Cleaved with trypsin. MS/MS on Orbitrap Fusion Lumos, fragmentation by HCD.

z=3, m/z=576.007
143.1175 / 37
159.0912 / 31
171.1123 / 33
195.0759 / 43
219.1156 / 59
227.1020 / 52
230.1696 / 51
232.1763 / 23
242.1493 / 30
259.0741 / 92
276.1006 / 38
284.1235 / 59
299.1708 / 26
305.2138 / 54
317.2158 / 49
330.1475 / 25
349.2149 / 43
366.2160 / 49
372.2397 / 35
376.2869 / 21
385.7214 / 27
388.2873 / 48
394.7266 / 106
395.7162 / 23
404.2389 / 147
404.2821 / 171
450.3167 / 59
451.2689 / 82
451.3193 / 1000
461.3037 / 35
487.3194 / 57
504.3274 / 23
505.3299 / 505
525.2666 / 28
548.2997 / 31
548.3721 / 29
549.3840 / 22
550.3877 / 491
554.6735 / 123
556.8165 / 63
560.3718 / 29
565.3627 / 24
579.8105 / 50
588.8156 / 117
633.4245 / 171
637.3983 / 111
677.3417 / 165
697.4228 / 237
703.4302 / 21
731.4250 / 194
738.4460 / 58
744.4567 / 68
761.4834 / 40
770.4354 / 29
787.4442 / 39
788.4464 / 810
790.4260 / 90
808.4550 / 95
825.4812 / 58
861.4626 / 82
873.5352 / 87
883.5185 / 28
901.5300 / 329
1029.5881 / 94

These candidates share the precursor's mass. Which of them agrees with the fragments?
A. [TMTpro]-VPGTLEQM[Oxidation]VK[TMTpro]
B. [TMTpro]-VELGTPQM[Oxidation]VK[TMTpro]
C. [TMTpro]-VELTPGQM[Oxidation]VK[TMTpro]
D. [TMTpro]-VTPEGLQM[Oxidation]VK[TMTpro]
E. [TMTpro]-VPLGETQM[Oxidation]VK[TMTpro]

Option D.

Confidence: 99%
Fragment ions: {"internal GL-28": 143.1175, "internal GL": 171.1123, "internal PE": 227.1020, "internal LQ": 242.1493, "internal QM[Oxidation]": 276.1006, "internal PEG": 284.1235, "internal GLQ": 299.1708, "tag ion": 305.2138, "y3-64(2+)": 317.2158, "y3(2+)": 349.2149, "a1": 376.2869, "b1": 404.2821, "y1": 451.3193, "b2-18": 487.3194, "b2": 505.3299, "internal PEGLQ": 525.2666, "y2": 550.3877, "precursor-64(3+)": 554.6735, "y3-64": 633.4245, "y3": 697.4228, "a4": 703.4302, "b4": 731.4250, "y4-64": 761.4834, "b5-18": 770.4354, "b5": 788.4464, "y4-17": 808.4550, "y4": 825.4812, "a6": 873.5352, "b6-18": 883.5185, "b6": 901.5300, "b7": 1029.5881}